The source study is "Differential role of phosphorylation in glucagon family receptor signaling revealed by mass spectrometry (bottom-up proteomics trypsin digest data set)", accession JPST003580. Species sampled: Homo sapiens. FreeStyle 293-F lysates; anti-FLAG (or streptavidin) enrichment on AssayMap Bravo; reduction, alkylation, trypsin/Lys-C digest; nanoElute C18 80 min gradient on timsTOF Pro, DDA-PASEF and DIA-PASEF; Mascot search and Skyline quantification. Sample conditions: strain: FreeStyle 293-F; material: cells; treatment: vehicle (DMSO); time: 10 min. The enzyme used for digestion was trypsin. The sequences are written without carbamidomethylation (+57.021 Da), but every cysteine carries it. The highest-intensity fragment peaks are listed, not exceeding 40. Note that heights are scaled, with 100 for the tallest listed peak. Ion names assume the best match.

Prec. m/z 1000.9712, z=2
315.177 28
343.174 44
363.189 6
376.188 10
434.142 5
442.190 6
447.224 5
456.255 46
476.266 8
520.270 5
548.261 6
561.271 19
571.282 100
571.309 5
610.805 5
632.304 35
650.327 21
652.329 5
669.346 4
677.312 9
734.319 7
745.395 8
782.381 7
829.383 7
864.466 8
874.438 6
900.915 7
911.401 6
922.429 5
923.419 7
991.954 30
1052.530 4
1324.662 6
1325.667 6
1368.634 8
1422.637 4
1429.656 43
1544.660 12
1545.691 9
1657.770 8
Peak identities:
  363.189 y3
  476.266 y4
  520.270 a5
  548.261 b5
  650.327 y6
  677.312 b6
  734.319 b7
  745.395 y7-H2O
  864.466 y8
  900.915 y17++
  991.954 parent-H2O++
  1052.530 y10
  1324.662 y13
  1325.667 y13 iso1
Candidates, best first:
- SLAFEEGSQSTTISSLSEK | fairly confident, 90%
Modifications: none
Precursor mass error: -15.4 ppm
Matched intensity: 23%
Backbone bonds with an ion: 9 of 18
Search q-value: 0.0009
Source protein: Serine-protein kinase ATM (ATM, Q13315)
Location: 1974-1992
Observed mass: 1999.928 Da